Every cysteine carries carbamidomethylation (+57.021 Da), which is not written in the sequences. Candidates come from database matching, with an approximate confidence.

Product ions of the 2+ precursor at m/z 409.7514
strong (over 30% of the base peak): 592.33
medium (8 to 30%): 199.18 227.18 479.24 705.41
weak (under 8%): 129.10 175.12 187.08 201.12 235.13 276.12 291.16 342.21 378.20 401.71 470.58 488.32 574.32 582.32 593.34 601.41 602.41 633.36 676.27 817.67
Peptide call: LLLTSGSK
Posterior probability: 0.99
PTMs: none; Monoisotopic mass: 817.4909 Da; Error: -3.3 ppm; Intensity explained: 85%; Backbone bonds with an ion: 5 of 7; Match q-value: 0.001; Precursor neutral mass: 817.488 Da
Assignments:
y3 +GSK	291.16
y4 +S	378.20
y5 +T	479.24
y6 +L	592.33
y7 +L	705.41
b2 +LL	227.18
y6-H2O	574.32
a2	199.18

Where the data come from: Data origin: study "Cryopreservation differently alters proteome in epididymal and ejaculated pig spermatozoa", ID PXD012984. Sample: Sus scrofa domesticus. The study compares the proteome of fresh and frozen-thawed boar spermatozoa taken from the cauda epididymis and from the ejaculate of the same boars, which differ in how well they survive freezing. Four sperm sources (fresh and frozen-thawed, epididymal and ejaculated) were quantified by SWATH with three technical replicates each. Conditions of this sample: material: spermatozoa. The sample was digested using trypsin. MS/MS acquired on TripleTOF 5600.